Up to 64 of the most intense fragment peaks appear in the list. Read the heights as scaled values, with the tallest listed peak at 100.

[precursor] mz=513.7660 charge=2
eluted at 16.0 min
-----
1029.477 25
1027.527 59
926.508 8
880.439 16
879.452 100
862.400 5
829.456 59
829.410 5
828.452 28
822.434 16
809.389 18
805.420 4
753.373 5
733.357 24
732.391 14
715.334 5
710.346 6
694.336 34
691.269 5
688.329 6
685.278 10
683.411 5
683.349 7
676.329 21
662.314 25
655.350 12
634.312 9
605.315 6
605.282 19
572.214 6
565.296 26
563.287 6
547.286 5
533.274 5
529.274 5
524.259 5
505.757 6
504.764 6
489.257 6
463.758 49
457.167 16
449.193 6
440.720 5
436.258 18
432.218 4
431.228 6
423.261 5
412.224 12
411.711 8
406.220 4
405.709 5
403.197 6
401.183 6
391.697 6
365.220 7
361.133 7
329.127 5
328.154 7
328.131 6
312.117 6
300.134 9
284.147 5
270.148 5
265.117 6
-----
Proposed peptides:
1. FGKEEAFAK 99%
Modifications: none
Elemental formula: C48H71N11O14
Mass error: -0.7 ppm
Intensity explained: 35%
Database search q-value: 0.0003
Species: Caulobacter vibrioides
Ions assigned:
879.452 → y8
694.336 → y6
565.296 → y5
662.314 → b6
676.329 → y6-H2O
809.389 → b7
436.258 → y4
822.434 → y7
365.220 → y3
431.228 → y8-H2O²⁺
504.764 → prec-H2O²⁺
440.720 → b8²⁺
862.400 → b8-H2O
547.286 → y5-H2O
805.420 → y7-NH3

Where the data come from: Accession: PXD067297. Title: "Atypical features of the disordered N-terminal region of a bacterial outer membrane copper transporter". Sample organism: Caulobacter vibrioides NA1000. Conditions of this sample: strain: NA1000; medium: PYE. Proteins were cut into peptides with trypsin. Spectra were acquired on timsTOF Pro.